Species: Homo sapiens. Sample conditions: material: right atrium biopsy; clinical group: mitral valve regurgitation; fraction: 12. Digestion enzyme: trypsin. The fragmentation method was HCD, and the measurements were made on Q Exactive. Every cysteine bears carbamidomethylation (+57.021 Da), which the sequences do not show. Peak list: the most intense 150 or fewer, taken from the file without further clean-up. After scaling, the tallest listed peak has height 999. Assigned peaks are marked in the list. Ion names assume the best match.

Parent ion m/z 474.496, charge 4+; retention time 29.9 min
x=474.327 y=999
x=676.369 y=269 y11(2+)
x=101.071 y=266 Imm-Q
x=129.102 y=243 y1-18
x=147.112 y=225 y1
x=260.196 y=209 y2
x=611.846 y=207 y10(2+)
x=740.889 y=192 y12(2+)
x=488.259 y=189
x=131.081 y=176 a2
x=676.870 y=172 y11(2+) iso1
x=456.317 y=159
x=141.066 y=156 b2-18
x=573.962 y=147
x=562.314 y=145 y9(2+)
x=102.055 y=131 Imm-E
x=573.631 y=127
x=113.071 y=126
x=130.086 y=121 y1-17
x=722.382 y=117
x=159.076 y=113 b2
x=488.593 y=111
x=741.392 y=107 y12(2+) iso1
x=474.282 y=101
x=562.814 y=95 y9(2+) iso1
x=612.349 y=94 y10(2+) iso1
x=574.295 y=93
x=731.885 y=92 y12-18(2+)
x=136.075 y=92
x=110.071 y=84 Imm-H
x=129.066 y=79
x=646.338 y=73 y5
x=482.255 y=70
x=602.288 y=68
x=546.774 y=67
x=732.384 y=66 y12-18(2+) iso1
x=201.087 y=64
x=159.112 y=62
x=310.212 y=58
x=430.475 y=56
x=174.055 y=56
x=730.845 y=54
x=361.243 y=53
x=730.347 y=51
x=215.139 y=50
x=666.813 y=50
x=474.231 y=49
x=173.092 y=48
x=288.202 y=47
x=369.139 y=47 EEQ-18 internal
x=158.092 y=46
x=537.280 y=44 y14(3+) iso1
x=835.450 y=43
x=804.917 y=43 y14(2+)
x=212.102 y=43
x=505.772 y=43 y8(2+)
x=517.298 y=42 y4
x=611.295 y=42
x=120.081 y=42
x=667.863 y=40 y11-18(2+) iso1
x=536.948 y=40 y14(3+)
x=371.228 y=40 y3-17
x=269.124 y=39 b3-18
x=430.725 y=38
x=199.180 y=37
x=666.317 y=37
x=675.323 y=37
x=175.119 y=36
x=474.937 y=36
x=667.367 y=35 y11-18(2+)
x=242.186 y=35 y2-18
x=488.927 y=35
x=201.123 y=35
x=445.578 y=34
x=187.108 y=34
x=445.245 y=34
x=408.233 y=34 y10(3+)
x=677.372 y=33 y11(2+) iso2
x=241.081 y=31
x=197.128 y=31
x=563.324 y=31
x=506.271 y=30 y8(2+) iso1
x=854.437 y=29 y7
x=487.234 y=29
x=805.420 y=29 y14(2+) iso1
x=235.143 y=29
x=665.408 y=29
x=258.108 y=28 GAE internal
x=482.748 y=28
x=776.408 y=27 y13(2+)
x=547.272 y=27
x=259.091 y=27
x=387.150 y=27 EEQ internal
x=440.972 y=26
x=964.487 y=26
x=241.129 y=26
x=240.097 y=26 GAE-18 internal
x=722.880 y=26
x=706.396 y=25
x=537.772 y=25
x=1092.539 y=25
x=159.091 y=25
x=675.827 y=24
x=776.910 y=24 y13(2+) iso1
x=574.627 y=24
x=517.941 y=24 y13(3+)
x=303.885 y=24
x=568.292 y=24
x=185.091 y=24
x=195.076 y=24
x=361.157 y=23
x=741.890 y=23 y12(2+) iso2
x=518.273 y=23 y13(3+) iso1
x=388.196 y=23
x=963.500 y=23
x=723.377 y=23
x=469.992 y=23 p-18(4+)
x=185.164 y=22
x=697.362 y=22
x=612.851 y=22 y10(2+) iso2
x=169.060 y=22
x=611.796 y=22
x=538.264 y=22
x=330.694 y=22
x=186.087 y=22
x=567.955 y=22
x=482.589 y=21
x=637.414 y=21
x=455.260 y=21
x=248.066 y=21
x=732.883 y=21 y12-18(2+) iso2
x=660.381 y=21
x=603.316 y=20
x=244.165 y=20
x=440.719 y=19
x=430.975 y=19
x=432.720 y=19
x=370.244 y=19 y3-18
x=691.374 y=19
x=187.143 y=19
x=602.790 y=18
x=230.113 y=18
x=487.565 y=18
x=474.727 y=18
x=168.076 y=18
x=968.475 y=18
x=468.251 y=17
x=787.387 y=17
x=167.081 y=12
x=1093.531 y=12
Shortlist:
  GTQGAEEVLRAHEEQLK, probability 99%
PTMs: none
Monoisotopic mass: 1893.9545 Da
Share of listed intensity explained: 45%
Cleavages seen: 13 of 16
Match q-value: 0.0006
Protein's organism: Homo sapiens
Precursor neutral mass: 1893.955 Da